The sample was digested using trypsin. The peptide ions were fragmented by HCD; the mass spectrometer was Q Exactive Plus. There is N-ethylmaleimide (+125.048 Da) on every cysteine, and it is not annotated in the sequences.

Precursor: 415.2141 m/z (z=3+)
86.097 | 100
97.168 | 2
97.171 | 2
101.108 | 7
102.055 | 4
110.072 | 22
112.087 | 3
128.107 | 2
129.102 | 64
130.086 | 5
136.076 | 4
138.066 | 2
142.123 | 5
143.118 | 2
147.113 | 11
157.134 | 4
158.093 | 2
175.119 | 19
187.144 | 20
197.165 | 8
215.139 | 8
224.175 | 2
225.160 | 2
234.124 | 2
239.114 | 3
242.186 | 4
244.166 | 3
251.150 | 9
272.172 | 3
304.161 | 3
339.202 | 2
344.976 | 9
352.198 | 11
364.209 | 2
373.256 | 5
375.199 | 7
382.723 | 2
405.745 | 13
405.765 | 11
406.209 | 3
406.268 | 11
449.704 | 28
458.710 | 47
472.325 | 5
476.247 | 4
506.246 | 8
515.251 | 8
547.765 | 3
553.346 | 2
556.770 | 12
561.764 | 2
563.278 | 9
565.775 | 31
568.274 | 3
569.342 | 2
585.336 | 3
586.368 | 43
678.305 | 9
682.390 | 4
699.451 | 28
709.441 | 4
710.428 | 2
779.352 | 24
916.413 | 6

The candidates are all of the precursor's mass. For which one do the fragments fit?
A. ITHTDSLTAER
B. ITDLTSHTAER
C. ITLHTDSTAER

Best fit: C
b and y ion matches: 9 for A, 7 for B and 12 for C.

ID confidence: 0.99
Fragment annotation: immonium L/I at 86.097, y8(2+) at 458.710, y10(2+) at 565.775, y8-H2O(2+) at 449.704, y7 at 779.352, immonium H at 110.072, a2 at 187.144, y1 at 175.119, y10-H2O(2+) at 556.770, int TLH at 352.198, int LH at 251.150, y6 at 678.305, y5 at 563.278, b2 at 215.139, y9-H2O(2+) at 506.246, y9(2+) at 515.251, y3 at 375.199, y8 at 916.413, y4 at 476.247, immonium E at 102.055, y2 at 304.161, int HT at 239.114, immonium R-NH3 at 112.087, y1-NH3 at 158.093
Apparently also in the isolation window: KINVVVR [z=2] - b2 at 242.186, y3 at 373.256, y4 at 472.325, y5 at 586.368, y6 at 699.451